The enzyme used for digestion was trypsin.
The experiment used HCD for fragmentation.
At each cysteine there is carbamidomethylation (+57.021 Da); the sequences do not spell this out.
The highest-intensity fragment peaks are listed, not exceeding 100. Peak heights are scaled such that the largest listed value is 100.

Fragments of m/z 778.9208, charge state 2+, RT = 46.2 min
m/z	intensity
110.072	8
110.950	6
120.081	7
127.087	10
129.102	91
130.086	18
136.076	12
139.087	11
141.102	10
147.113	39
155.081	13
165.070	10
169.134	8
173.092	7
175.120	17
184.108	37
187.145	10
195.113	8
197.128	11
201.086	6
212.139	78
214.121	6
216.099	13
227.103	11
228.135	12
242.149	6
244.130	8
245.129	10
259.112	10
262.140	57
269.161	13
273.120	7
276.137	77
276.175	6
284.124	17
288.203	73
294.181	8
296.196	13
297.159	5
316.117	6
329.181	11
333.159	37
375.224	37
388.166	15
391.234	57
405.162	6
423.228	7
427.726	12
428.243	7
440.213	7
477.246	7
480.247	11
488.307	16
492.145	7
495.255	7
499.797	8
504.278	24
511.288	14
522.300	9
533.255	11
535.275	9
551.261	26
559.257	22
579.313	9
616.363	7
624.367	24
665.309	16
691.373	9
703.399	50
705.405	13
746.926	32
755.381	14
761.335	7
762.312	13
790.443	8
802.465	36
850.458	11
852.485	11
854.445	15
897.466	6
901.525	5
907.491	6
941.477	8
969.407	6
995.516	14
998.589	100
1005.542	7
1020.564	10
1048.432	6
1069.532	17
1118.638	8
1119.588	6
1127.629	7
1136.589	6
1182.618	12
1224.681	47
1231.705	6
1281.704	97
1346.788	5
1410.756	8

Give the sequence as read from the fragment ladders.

Precursor m/z 778.9208 at 2+ works out to 1555.827 Da neutral mass.

Reading from the C-terminal end, the y series starts at water plus a proton (19.018):
y1 147.113: +128.095 = K
y2 262.140: +115.027 = D
y3 375.224: +113.084 = L/I
y4 488.307: +113.083 = L/I
y5 616.363: +128.056 = Q
y6 703.399: +87.036 = S
y7 802.465: +99.066 = V
y9 998.589: +196.124 = a gap that fits P + V (order open)
y10 1127.629: +129.040 = E
y11 1224.681: +97.052 = P
y12 1281.704: +57.023 = G
Intact peptide (MH+) less the final y ion: 275.13 = a gap that fits F + Q, or K + M(+15.99) (order open)

b series read N-terminus first; origin at a proton (1.007):
b2 276.137: +275.130 = a gap that fits F + Q, or K + M(+15.99) (order open)
b3 333.159: +57.022 = G
b5 559.257: +226.098 = a gap that fits E + P (order open)
b7 755.381: +196.124 = a gap that fits P + V (order open)
b8 854.445: +99.064 = V
b9 941.477: +87.032 = S
b10 1069.532: +128.055 = Q
b11 1182.618: +113.086 = L/I
From the last b ion to the whole peptide (MH+, less water): 356.21 = a gap that this step does not resolve

Result: [gap 275.130]GPE[gap 196.124]VSQLLDK, incomplete where a mass is shown. Leu and Ile weigh the same, so both are written L.

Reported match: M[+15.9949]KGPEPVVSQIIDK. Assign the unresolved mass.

275.130 Da is M[+15.9949]K, whose residues add up to 275.130.
196.124 Da is PV, whose residues add up to 196.121.
The whole peptide comes to 1555.828 Da, against 1555.827 measured.

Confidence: 99%
Fragment ions:
y1 +K: 147.11
y2 +D: 262.14
y3 +I: 375.22
y4 +I: 488.31
y5 +Q: 616.36
y6 +S: 703.40
y7 +V: 802.47
y9 +PV: 998.59
y9 2+: 499.80
y10 +E: 1127.63
y11 +P: 1224.68
y12 +G: 1281.70
y13 2+ +K: 705.41
b2 +M[+15.9949]K: 276.14
b3 +G: 333.16
b5 +PE: 559.26
b7 +PV: 755.38
b8 +V: 854.45
b8 2+: 427.73
b9 +S: 941.48
b10 +Q: 1069.53
b10 2+: 535.28
b11 +I: 1182.62
y1-H2O: 129.10
y1-NH3: 130.09
y2-H2O: 244.13
b2-CH4SO: 212.14
b2-NH3: 259.11
b3-CH4SO: 269.16
b5-CH4SO: 495.26
b7-CH4SO: 691.37
b8-CH4SO: 790.44
b10-CH4SO: 1005.54
b12-CH4SO: 1231.71
precursor-CH4SO 2+: 746.93
int GP-CO: 127.09
int GP: 155.08
int PV-CO: 169.13
int PV: 197.13
int SQ: 216.10
int PE: 227.10
int QI: 242.15
int GPE: 284.12
int PVV: 296.20
int SQI: 329.18
int PVVSQ: 511.29
int PVVSQI: 624.37